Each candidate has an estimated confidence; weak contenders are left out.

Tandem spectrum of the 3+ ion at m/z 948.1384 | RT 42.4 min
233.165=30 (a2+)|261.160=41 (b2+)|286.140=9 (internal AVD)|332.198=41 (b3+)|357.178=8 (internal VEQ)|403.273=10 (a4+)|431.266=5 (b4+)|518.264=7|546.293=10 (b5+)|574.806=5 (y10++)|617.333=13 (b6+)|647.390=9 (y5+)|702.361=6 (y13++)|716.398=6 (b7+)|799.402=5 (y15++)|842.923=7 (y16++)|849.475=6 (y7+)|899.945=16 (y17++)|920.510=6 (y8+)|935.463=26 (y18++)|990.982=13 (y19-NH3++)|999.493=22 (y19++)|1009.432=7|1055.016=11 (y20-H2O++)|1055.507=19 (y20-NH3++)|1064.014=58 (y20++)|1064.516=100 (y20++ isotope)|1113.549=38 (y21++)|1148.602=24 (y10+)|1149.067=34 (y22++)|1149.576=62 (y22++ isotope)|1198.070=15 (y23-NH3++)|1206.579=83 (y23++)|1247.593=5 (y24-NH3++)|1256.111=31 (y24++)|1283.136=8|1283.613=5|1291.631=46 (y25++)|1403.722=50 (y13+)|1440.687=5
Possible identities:
1) FLAVDAVEQANSGHPGTPMAMAPVIYR 99%
Cleavages seen: 16 of 26; Source protein: Transketolase (tkt1, A0A0D8FXP6); Protein positions: 26-52; Organism: Ferrimicrobium acidiphilum; Observed mass: 2841.393 Da

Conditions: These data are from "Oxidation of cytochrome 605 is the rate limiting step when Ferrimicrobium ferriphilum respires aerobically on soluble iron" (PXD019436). The specimen is from Ferrimicrobium acidiphilum DSM 19497. The protease used was trypsin. MS/MS on Orbitrap Fusion, fragmentation by HCD.